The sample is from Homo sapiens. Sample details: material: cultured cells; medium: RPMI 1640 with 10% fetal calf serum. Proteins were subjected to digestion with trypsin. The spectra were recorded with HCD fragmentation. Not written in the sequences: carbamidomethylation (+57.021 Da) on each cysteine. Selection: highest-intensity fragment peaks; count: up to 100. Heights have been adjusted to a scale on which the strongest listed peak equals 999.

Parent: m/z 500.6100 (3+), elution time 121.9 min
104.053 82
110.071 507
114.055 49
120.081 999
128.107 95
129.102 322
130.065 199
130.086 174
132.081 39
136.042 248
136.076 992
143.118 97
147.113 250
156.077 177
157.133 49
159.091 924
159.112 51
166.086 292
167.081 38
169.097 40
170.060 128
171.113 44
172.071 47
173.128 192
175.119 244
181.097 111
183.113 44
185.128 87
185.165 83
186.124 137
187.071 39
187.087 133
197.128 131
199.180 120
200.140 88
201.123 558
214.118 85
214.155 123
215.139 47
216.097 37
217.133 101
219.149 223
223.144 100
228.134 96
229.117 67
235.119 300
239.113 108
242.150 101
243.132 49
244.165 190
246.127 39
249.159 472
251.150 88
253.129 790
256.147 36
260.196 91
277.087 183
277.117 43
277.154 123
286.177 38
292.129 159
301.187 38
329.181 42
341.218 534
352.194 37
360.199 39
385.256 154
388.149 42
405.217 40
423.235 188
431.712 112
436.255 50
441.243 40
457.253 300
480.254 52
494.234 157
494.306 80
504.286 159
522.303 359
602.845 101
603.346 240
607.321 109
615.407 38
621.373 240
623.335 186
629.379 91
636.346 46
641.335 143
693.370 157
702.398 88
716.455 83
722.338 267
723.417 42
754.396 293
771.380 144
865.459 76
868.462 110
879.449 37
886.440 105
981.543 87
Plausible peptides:
- LYQLLNLHYPPK selected as M+1 (70%)
- LYQ[+0.9840]LLNLHYPPK (15%)
The extra dalton could be deamidation or an isotope peak.
Taxon: Homo sapiens
Assigned peaks, taking the likeliest candidate: 110.071 -> imm H | 129.102 -> y1-H2O+ | 130.086 -> y1-NH3+ | 136.076 -> imm Y | 147.113 -> y1+ | 171.113 -> y3++ | 244.165 -> y2+ | 249.159 -> a2+ | 277.154 -> b2+ | 341.218 -> y3+ | 405.217 -> b3+ | 504.286 -> y4+ | 603.346 -> y10-NH3++ | 641.335 -> y5+ | 693.370 -> y11++ | 868.462 -> y7+ | 981.543 -> y8+